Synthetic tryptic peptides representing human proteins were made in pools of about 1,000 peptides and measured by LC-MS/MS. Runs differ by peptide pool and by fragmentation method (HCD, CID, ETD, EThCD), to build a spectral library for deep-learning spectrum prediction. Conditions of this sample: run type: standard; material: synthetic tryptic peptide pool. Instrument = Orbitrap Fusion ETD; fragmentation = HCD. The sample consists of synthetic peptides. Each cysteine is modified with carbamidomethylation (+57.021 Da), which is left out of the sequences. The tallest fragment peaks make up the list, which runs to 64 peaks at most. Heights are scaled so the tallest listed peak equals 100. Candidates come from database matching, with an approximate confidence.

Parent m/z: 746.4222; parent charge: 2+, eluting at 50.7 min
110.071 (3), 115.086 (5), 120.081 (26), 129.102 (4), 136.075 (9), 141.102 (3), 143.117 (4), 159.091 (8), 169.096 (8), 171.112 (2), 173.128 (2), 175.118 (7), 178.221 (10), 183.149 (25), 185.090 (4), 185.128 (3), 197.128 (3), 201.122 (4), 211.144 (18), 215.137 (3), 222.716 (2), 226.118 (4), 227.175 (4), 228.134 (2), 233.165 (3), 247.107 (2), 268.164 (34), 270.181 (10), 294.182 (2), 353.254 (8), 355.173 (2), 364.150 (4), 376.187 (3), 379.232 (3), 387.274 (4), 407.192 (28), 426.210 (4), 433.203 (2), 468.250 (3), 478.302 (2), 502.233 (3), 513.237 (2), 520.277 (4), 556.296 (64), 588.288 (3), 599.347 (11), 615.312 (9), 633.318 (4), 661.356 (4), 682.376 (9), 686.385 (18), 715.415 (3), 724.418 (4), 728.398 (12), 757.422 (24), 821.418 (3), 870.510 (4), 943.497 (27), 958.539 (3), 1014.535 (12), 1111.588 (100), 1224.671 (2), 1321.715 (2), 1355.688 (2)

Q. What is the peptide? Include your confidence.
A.
1) GLPLPAWASPDVLR 99%

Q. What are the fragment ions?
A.
141.102 int(PA-CO)
143.117 a2
159.091 Imm-W
169.096 int(PA)
171.112 b2
175.118 y1
183.149 int(LP-CO)
185.090 int(SP)
211.144 int(LP)
268.164 b3
355.173 int(PAW)
379.232 int(PLPA)
387.274 y3
426.210 int(PAWA)
478.302 b5
513.237 int(PAWAS)
556.296 y10++
599.347 y5
661.356 y12++
686.385 y6
757.422 y7
943.497 y8
1014.535 y9
1111.588 y10
1224.671 y11
1321.715 y12